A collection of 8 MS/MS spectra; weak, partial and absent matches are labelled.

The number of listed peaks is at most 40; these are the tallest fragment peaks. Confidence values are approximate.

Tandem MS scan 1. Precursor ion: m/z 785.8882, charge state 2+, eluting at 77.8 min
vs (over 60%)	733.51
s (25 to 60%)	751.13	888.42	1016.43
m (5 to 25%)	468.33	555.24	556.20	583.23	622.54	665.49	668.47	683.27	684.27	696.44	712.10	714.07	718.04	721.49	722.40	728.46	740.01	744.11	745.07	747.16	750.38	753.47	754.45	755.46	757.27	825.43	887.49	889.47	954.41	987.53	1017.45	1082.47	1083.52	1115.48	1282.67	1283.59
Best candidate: C(+57.02)QSLQEELDFR(+10.01)K(+8.01) (prob. 0.90)
Calculated mass: 1569.7576 Da
Error: +2.7 ppm
Bond coverage: 7 of 11
Residues the ladder does not order: C1-Q2, S3-L4, F10-K12
Peak identities: 468.33 (y3) | 583.23 (y4) | 696.44 (y5) | 825.43 (y6) | 954.41 (y7) | 1082.47 (y8) | 1282.67 (y10)

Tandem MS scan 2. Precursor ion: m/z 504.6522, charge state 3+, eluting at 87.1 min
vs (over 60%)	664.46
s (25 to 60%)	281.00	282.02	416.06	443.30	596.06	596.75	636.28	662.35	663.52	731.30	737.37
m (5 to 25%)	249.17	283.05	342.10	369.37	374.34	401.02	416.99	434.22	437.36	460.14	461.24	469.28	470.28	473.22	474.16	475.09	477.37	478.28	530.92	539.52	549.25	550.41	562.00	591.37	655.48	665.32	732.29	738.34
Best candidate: AIK(+8.01)LDLITSDLK(+8.01)R(+10.01) (prob. 0.99)
Calculated mass: 1510.9293 Da
Error: +3.6 ppm
Bond coverage: 3 of 12
Residues the ladder does not order: A1-L6, S9-R13
Peak identities: 369.37 (y6(2+)) | 434.22 (y3 or b4) | 443.30 (y11(3+) or b12(3+)) | 473.22 (b9-18(2+) or y8-18(2+)) | 530.92 (b10-18(2+) or y9-18(2+)) | 549.25 (y4 or b5) | 596.06 (y10(2+) or b11(2+)) | 636.28 (y5) | 655.48 (b12-18(2+) or y11-18(2+)) | 662.35 (b6) | 664.46 (y11(2+) or b12(2+)) | 737.37 (y6) | 738.34 (y6 isotope)

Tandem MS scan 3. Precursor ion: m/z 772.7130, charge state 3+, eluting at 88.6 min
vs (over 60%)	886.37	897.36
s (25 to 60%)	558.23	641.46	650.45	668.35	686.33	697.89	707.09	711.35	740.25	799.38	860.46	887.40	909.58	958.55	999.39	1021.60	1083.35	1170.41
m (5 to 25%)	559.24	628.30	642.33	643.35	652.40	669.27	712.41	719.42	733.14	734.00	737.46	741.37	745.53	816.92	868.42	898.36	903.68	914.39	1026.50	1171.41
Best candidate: M(+15.99)QTDK(+8.01)PFDQTTISLQMGTNK(+8.01) (prob. 0.90)
Calculated mass: 2315.1108 Da
Error: +2.7 ppm
Bond coverage: 6 of 19
Residues the ladder does not order: M1-K5, P6-T11, M16-K20
Peak identities: 558.23 (y5) | 628.30 (b5) | 650.45 (b11-18(2+)) | 668.35 (y6-18) | 686.33 (y6) | 799.38 (y7) | 868.42 (y8-18) | 886.37 (y8) | 887.40 (y8 isotope) | 999.39 (y9)

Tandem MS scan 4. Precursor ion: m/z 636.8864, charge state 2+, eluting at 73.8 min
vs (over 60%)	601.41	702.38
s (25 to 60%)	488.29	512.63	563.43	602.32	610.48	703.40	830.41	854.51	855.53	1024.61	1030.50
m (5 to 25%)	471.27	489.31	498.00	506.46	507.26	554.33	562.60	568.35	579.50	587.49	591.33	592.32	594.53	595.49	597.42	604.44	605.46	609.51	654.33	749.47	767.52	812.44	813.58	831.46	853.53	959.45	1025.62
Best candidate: FTGLSK(+4.03)EELLK(+4.03) (prob. 0.99)
Calculated mass: 1271.7577 Da
Error: +0.5 ppm
Bond coverage: 4 of 10
Residues the ladder does not order: G3-L4, S5-E7, E8-K11
Peak identities: 488.29 (b5-18 or y4-18) | 506.46 (y4) | 563.43 (y10(2+)) | 749.47 (b7-18 or y6-18) | 767.52 (y6 or b7) | 854.51 (y7) | 855.53 (y7 isotope) | 1024.61 (y9) | 1025.62 (y9 isotope)

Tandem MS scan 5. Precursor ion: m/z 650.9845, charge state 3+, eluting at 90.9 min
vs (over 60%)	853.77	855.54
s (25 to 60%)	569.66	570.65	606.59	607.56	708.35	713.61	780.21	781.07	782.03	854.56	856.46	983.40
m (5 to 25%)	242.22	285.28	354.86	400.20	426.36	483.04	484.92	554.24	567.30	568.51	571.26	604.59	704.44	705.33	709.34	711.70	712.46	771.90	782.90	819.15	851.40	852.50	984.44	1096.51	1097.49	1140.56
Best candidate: LQFHDVAGDIFHQQC(+57.02)K(+8.01) (prob. 0.99)
Calculated mass: 1949.9298 Da
Error: +1.0 ppm
Bond coverage: 10 of 15
Residues the ladder does not order: L1-Q2, D5-V6, G8-D9, C15-K16
Peak identities: 242.22 (b2) | 354.86 (y5(2+)) | 484.92 (y7(2+)) | 554.24 (y4-17) | 571.26 (y4) | 606.59 (y10(2+)) | 704.44 (y12-18(2+)) | 708.35 (y5) | 709.34 (y5 isotope) | 712.46 (a6) | 713.61 (y12(2+)) | 782.03 (y13(2+)) | 819.15 (b14(2+)) | 855.54 (y6 or y14(2+)) | 983.40 (b9) | 984.44 (b9 isotope) | 1096.51 (b10) | 1140.56 (y9)

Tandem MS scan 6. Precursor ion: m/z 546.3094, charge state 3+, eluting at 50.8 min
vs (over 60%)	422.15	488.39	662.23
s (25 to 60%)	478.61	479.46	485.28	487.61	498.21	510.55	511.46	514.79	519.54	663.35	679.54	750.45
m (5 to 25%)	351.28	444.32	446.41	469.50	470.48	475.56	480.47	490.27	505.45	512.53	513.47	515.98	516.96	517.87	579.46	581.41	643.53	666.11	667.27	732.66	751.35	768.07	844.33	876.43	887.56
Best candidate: LR(+6.02)QEEPQSLQAAVR(+6.02) (prob. 0.55)
Peak identities: 351.28 (y3) | 422.15 (y4) | 444.32 (b7(2+)) | 487.61 (b8(2+)) | 488.39 (y9(2+)) | 662.23 (b5) | 679.54 (b12(2+)) | 750.45 (y7) | 751.35 (y7 isotope) | 887.56 (b7)

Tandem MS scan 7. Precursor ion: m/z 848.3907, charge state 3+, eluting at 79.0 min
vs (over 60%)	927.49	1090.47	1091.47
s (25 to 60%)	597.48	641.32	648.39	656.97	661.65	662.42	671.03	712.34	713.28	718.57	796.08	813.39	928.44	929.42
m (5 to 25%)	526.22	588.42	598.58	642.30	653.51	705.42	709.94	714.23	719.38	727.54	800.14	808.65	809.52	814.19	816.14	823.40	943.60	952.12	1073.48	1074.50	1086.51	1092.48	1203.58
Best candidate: TGPIQDHTGDGNFIYSQADENQK(+8.01) (prob. 0.90)
Calculated mass: 2542.1452 Da
Error: +2.0 ppm
Bond coverage: 8 of 22
Residues the ladder does not order: T1-G2, P3-N12, S16-Q17, E20-K23
Peak identities: 526.22 (y4) | 588.42 (b12-18(2+)) | 597.48 (b12(2+)) | 641.32 (y5) | 642.30 (y5 isotope) | 671.03 (b13(2+)) | 712.34 (y6) | 713.28 (y6 isotope) | 718.57 (b14-18(2+)) | 727.54 (b14(2+)) | 796.08 (y21(3+)) | 823.40 (y7-17) | 927.49 (y8) | 928.44 (y8 isotope) | 952.12 (b18(2+)) | 1073.48 (y9-17) | 1090.47 (y9) | 1091.47 (y9 isotope) | 1203.58 (y10)

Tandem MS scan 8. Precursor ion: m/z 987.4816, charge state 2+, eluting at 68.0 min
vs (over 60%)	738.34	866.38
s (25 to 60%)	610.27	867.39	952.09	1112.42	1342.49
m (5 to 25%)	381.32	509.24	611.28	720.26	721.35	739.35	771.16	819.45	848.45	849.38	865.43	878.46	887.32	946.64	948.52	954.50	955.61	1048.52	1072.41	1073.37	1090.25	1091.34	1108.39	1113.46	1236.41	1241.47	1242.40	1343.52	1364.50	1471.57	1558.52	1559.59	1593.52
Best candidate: SLTNSETEM(+15.99)VQQTQSLR(+6.02) (prob. 0.99)
Calculated mass: 1972.9467 Da
Error: +1.0 ppm
Bond coverage: 11 of 16
Residues the ladder does not order: S1-L2, T3-N4, M9-V10, S15-R17
Peak identities: 381.32 (y3) | 509.24 (y4) | 610.27 (y5) | 611.28 (y5 isotope) | 720.26 (y6-18) | 738.34 (y6) | 739.35 (y6 isotope) | 848.45 (y7-18) | 849.38 (y7-17) | 866.38 (y7) | 867.39 (y7 isotope) | 878.46 (y15-18(2+)) | 887.32 (y15(2+)) | 948.52 (y8-17) | 1090.25 (b10-18) | 1091.34 (b10-17) | 1108.39 (b10) | 1112.42 (y9) | 1113.46 (y9 isotope) | 1236.41 (b11) | 1241.47 (y10) | 1242.40 (y10 isotope) | 1342.49 (y11) | 1343.52 (y11 isotope) | 1364.50 (b12) | 1471.57 (y12) | 1558.52 (y13) | 1559.59 (y13 isotope) | 1593.52 (b14)

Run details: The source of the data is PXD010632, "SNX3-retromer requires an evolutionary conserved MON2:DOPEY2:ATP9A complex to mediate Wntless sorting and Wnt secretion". The sample was obtained from Homo sapiens. The sample: strain: RPE-1; material: cell lysate; extract: GFP nanotrap immunoprecipitation; silac channels: GFP (light), GFP-SNX3 (medium), GFP-SNX12 (heavy). Proteins were digested with trypsin. Instrument: LTQ Orbitrap Velos; fragmentation: CID. Low-resolution MS/MS; allow 0.5 m/z on fragment masses.